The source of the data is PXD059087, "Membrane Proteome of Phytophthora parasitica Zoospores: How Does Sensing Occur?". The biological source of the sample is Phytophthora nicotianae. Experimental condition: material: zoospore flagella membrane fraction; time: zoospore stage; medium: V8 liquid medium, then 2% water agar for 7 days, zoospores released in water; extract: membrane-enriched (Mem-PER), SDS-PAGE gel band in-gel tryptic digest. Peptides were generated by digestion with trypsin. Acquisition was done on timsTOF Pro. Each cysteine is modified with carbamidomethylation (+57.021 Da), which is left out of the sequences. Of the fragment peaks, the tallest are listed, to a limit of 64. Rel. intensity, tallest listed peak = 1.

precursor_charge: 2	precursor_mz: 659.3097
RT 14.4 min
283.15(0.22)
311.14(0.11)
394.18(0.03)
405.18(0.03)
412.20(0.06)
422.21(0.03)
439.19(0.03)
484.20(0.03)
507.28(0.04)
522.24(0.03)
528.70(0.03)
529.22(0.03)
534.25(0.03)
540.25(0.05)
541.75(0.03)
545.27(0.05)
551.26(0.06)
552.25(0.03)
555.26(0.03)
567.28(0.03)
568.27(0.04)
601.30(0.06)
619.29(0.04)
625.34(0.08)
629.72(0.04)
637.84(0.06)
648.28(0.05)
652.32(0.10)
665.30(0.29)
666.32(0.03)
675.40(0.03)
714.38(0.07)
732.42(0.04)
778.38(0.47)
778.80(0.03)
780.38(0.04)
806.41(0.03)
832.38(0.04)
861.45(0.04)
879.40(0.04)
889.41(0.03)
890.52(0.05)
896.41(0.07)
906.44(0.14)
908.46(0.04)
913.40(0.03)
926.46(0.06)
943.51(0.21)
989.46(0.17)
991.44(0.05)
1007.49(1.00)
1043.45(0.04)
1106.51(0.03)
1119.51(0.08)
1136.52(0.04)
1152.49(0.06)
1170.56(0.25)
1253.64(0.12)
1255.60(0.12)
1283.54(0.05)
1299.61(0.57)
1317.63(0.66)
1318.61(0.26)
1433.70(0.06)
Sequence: FYTQLNEQM[+15.9949]K
Confidence: 0.99
Chemical formula: C58H88N14O19S; Precursor mass error: -1.7 ppm; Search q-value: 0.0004; Residues the ladder does not order: N6-E7, Q8-K10
Labelled peaks:
283.15(0.22) "a2"
311.14(0.11) "b2"
394.18(0.03) "b3-H2O"
405.18(0.03) "y3-NH3"
412.20(0.06) "none"
422.21(0.03) "y3"
439.19(0.03) "none"
484.20(0.03) "none"
507.28(0.04) "none"
522.24(0.03) "b4-H2O"
528.70(0.03) "none"
529.22(0.03) "none"
534.25(0.03) "none"
540.25(0.05) "b4"
541.75(0.03) "none"
545.27(0.05) "none"
551.26(0.06) "none"
552.25(0.03) "none"
555.26(0.03) "none"
567.28(0.03) "none"
568.27(0.04) "none"
601.30(0.06) "y5-CH4SO"
619.29(0.04) "none"
625.34(0.08) "none"
629.72(0.04) "none"
637.84(0.06) "none"
648.28(0.05) "y5-NH3"
652.32(0.10) "none"
665.30(0.29) "y5"
666.32(0.03) "none"
675.40(0.03) "none"
714.38(0.07) "y6-CH4SO"
732.42(0.04) "none"
778.38(0.47) "y6"
778.80(0.03) "none"
780.38(0.04) "none"
806.41(0.03) "none"
832.38(0.04) "none"
861.45(0.04) "none"
879.40(0.04) "b7-NH3"
889.41(0.03) "y7-NH3"
890.52(0.05) "none"
896.41(0.07) "b7"
906.44(0.14) "y7"
908.46(0.04) "none"
913.40(0.03) "none"
926.46(0.06) "none"
943.51(0.21) "none"
989.46(0.17) "y8-H2O"
991.44(0.05) "none"
1007.49(1.00) "y8"
1043.45(0.04) "none"
1106.51(0.03) "none"
1119.51(0.08) "none"
1136.52(0.04) "none"
1152.49(0.06) "none"
1170.56(0.25) "y9"
1253.64(0.12) "none"
1255.60(0.12) "none"
1283.54(0.05) "none"
1299.61(0.57) "none"
1317.63(0.66) "none"
1318.61(0.26) "none"
1433.70(0.06) "none"